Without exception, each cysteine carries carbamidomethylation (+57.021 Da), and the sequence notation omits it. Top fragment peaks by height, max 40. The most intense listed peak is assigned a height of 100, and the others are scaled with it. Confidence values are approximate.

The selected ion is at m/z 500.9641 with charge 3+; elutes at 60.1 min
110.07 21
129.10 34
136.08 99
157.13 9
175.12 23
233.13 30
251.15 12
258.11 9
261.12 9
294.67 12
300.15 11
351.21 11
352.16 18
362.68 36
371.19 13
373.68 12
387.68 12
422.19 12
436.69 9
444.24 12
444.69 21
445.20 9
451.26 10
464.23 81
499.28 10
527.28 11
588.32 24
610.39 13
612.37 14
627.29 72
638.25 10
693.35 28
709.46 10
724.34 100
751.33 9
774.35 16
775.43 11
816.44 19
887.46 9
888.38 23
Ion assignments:
| m/z | ion |
|---|---|
| 693.35 | y6 |
| 610.39 | b6 |
| 709.46 | b7 +V |
| 129.10 | y1-H2O |
| 136.08 | imm. Y |
Peptide: KIAPTVVVPYNTAK
ID confidence: 60%
Alternative assignments: other - 40%
Measured neutral mass: 1499.870 Da
Likely interfering peptide: IKQELYPYSMAR [z=3] - y1 175.12, y4 464.23, b4 499.28, b5 612.37, y5 627.29, y6 724.34, b6 775.43

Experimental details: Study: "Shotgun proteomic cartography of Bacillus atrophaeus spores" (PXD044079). The sample derives from Bacillus atrophaeus ATCC 9372. Conditions of this sample: strain: ATCC 9372; material: spores; extract: SDS-PAGE single band, trypsin digest. Proteins were proteolysed with trypsin. Spectrometer: Q Exactive HF.